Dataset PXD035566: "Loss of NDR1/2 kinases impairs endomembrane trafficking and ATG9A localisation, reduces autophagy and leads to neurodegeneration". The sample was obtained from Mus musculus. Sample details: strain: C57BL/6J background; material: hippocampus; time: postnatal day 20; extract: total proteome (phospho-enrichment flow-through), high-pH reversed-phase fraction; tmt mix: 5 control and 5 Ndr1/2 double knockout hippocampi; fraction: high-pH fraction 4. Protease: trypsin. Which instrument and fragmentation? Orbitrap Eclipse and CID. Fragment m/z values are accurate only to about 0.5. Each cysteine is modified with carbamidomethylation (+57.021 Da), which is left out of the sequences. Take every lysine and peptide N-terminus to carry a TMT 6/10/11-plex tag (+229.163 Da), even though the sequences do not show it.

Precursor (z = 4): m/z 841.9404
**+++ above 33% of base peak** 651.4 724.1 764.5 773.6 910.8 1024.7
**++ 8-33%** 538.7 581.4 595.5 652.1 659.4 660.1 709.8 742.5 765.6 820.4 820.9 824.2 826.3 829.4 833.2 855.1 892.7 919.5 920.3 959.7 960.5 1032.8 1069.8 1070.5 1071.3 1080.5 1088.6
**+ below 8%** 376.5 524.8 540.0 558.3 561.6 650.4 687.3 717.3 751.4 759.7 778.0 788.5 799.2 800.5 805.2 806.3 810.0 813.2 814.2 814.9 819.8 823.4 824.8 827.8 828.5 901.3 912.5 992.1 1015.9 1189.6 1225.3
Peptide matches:
#1 KLSECLQEVYEPEWPGRDEANK, probability 99%
Mods: only the fixed ones
Calculated monoisotopic mass: 3363.7378 Da
Protein match: Myc box-dependent-interacting protein 1 (Bin1, O08539)
Taxon: Mus musculus
Residues the ladder does not order: K1-E4, P12-E13, P15-D18, E19-K22
Explained peaks: [(558.3, "y(8)^2+"), (651.4, "y(9)^2+"), (764.5, "y(11)^2+"), (829.4, "y(12)^2+"), (910.8, "y(13)^2+"), (1024.7, "y(15)^2+"), (1088.6, "y(16)^2+"), (1225.3, "y(18)^2+"), (538.7, "b(5)^2+"), (1189.6, "b(6)"), (595.5, "b(6)^2+"), (659.4, "b(7)^2+"), (724.1, "b(8)^2+"), (773.6, "b(9)^2+"), (855.1, "b(10)^2+"), (919.5, "b(11)^2+"), (1032.8, "b(13)^2+"), (892.7, "b(18)^3+"), (759.7, "a(3)")]